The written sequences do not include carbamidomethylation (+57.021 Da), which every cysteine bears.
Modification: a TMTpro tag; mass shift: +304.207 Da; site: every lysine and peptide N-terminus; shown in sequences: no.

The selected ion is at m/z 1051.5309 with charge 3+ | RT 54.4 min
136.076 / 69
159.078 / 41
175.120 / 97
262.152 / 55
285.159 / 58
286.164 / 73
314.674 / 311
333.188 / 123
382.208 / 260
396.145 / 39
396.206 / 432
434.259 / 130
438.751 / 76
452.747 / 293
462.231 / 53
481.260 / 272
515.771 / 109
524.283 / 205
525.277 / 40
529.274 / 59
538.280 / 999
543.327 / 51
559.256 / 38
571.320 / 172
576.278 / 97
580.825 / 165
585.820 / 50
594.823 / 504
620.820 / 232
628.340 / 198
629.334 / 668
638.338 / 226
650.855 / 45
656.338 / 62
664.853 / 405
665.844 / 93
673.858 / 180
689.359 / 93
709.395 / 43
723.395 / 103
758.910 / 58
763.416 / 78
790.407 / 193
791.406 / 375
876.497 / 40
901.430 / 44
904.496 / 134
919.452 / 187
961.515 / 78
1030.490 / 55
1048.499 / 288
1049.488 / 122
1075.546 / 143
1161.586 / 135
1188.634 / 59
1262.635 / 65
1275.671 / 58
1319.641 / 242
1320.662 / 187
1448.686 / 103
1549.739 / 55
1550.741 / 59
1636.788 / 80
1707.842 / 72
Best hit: EHGYLGNLSAVASTEGTIEETLNEASR
Confidence: 99%
Alternative assignments: none found
Elemental formula: C127[13C]7H215N35[15N]2O50 | Theoretical neutral mass: 3151.5594 Da | Error: +3.6 ppm | Matched intensity: 82% | Bond coverage: 26 of 26 | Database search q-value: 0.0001 | Precursor neutral mass: 3151.571 Da | Stretches of unproven order: none
What each peak is:
* 175.120 = y1
* 262.152 = y2
* 333.188 = y3
* 462.231 = y4
* 576.278 = y5
* 689.359 = y6
* 790.407 = y7
* 919.452 = y8
* 1048.499 = y9
* 1161.586 = y10
* 1262.635 = y11
* 1319.641 = y12
* 1448.686 = y13
* 1549.739 = y14
* 1636.788 = y15
* 434.259 = b1
* 571.320 = b2
* 286.164 = b2^2
* 628.340 = b3
* 314.674 = b3^2
* 791.406 = b4
* 396.206 = b4^2
* 904.496 = b5
* 452.747 = b5^2
* 961.515 = b6
* 481.260 = b6^2
* 1075.546 = b7
* 538.280 = b7^2
* 1188.634 = b8
* 594.823 = b8^2
* 1275.671 = b9
* 638.338 = b9^2
* 673.858 = b10^2
* 723.395 = b11^2
* 758.910 = b12^2
* 559.256 = y5-NH3
* 901.430 = y8-H2O
* 1030.490 = y9-H2O
* 529.274 = b7-H2O^2
* 585.820 = b8-H2O^2
* 629.334 = b9-H2O^2
* 664.853 = b10-H2O^2
* 543.327 = a2
* 876.497 = a5
* 159.078 = internal-SA
* 285.159 = internal-LGN
* 136.076 = imm Y
* 1550.741 = y14 iso1

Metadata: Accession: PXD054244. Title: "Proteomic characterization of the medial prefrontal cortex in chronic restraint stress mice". Sampled organism(s): Mus musculus. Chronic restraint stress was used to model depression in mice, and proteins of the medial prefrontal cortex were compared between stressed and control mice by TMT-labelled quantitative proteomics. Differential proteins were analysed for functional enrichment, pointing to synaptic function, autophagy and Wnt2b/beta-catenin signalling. Experimental condition: material: medial prefrontal cortex. Enzyme used for proteolysis: trypsin. The spectra were recorded on Orbitrap Fusion Lumos.